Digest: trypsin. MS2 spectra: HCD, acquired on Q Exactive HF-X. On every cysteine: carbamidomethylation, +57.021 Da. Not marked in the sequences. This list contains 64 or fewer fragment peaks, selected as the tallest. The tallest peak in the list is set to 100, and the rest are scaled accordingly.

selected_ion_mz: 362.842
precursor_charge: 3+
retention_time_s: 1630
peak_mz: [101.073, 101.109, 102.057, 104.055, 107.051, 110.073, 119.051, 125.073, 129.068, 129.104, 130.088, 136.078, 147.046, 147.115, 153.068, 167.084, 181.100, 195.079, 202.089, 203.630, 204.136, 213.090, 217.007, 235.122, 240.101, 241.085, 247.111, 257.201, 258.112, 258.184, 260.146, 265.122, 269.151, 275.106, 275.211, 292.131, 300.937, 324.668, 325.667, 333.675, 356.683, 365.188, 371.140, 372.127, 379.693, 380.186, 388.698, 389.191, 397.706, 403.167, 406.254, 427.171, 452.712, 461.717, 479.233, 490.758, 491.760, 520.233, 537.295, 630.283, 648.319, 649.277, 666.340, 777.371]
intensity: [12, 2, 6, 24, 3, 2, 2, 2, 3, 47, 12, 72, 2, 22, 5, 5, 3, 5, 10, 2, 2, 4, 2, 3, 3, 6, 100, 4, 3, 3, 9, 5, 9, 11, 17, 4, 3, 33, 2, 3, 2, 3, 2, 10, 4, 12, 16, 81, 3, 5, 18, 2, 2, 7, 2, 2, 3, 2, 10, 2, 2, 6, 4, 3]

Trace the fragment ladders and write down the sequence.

The uncharged mass of the precursor at m/z 362.842 (3+) is 1085.504 Da.

y ions in order from the C-terminus, measured from water plus a proton (19.018):
y1 147.115: +128.097 = K
y2 275.211: +128.096 = K
y3 406.254: +131.043 = M
y4 537.295: +131.041 = M
y5 666.340: +129.045 = E
Remaining mass between the last y ion and MH+: 420.17 = a gap, not read here

What the steps support is <420.17>EMMKK; they leave the rest open.

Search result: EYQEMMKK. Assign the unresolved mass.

420.17 = EYQ (calculated 420.164)
Its calculated mass is 1085.489 Da, and the precursor gives 1085.504.

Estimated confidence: firm
Explained peaks: immonium Q 101.073 | immonium K 101.109 | a1 102.057 | immonium M 104.055 | y1-H2O 129.104 | y1-NH3 130.088 | immonium Y 136.078 | y1 147.115 | y3^2 203.630 | internal-QE-H2O 240.101 | y2-H2O 257.201 | internal-QE 258.112 | y2-NH3 258.184 | internal-MK 260.146 | a2 265.122 | y4^2 269.151 | b2-H2O 275.106 | y2 275.211 | internal-YQ 292.131 | y5-H2O^2 324.668 | y5^2 333.675 | y6-H2O^2 388.698 | y6-NH3^2 389.191 | y6^2 397.706 | b3-H2O 403.167 | y3 406.254 | y7^2 479.233 | internal-EMMK 520.233 | y4 537.295 | y5 666.340 | y6-NH3 777.371